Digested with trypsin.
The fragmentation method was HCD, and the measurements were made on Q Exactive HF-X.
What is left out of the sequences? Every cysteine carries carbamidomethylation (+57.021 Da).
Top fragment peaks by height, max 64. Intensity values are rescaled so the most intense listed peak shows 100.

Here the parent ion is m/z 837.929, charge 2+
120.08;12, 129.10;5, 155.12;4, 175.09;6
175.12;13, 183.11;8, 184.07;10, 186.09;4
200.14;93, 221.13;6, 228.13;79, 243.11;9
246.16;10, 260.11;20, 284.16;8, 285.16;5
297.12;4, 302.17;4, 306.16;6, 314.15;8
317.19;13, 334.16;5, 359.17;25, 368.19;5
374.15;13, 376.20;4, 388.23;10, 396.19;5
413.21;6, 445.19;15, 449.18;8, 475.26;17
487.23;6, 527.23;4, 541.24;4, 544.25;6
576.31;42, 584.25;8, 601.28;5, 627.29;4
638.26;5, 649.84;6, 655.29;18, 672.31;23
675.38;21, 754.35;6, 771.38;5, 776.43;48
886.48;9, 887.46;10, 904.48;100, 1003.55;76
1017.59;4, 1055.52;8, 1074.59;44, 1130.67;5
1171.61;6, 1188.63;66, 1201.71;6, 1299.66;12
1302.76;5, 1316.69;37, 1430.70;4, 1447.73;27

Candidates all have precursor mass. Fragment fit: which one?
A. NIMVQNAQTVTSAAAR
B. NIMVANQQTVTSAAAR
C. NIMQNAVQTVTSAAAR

Selected: C, NIMQNAVQTVTSAAAR.

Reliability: high, 90%
Annotated peaks:
| m/z | ion |
|---|---|
| 175.12 | y1 |
| 186.09 | internal NA |
| 200.14 | a2 |
| 228.13 | b2 |
| 243.11 | internal QN |
| 246.16 | y2 |
| 260.11 | internal MQ |
| 284.16 | internal TVT-H2O |
| 285.16 | internal NAV |
| 302.17 | internal TVT |
| 314.15 | internal QNA |
| 317.19 | y3 |
| 359.17 | b3 |
| 374.15 | internal MQN |
| 388.23 | y4 |
| 413.21 | internal QNAV |
| 445.19 | internal MQNA |
| 475.26 | y5 |
| 487.23 | b4 |
| 576.31 | y6 |
| 584.25 | b5-NH3 |
| 601.28 | b5 |
| 649.84 | y13-H2O^2+ |
| 655.29 | b6-NH3 |
| 672.31 | b6 |
| 675.38 | y7 |
| 754.35 | b7-NH3 |
| 771.38 | b7 |
| 776.43 | y8 |
| 886.48 | y9-H2O |
| 887.46 | y9-NH3 |
| 904.48 | y9 |
| 1003.55 | y10 |
| 1074.59 | y11 |
| 1171.61 | y12-NH3 |
| 1188.63 | y12 |
| 1299.66 | y13-NH3 |
| 1316.69 | y13 |
| 1430.70 | y14-NH3 |
| 1447.73 | y14 |